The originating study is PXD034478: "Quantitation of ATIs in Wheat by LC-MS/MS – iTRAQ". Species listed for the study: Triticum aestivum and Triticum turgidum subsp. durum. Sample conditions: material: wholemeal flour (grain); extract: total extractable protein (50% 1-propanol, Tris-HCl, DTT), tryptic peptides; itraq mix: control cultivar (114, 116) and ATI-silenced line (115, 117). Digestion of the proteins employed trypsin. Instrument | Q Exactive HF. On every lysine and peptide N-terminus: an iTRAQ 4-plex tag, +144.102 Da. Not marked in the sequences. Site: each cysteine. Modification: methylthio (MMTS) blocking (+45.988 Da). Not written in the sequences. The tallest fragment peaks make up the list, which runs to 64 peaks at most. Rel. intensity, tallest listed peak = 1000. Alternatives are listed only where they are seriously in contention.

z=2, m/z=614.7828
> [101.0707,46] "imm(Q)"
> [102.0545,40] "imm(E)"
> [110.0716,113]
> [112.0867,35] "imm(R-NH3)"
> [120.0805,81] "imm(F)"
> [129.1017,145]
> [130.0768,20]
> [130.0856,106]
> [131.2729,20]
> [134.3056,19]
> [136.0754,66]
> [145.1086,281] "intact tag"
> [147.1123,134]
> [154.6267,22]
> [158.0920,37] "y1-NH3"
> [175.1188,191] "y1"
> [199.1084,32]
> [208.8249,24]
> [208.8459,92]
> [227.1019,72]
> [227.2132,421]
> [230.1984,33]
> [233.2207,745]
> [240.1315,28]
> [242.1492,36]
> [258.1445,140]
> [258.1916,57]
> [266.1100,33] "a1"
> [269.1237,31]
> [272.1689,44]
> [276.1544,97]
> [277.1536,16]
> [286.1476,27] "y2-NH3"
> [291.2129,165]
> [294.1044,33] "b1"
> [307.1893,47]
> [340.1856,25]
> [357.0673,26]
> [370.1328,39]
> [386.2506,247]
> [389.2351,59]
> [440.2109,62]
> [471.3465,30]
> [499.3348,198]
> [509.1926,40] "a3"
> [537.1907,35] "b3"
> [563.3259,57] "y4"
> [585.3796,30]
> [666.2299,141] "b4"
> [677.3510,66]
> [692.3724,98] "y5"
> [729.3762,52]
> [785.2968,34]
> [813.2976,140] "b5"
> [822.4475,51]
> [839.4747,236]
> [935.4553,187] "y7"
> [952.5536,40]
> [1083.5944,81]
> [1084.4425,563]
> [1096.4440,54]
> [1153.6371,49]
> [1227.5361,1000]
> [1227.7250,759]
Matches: {"CNEEFLQR": "90%"}
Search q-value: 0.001; Neutral mass: 1227.551 Da; Residues the ladder does not order: N2-E3, L6-Q7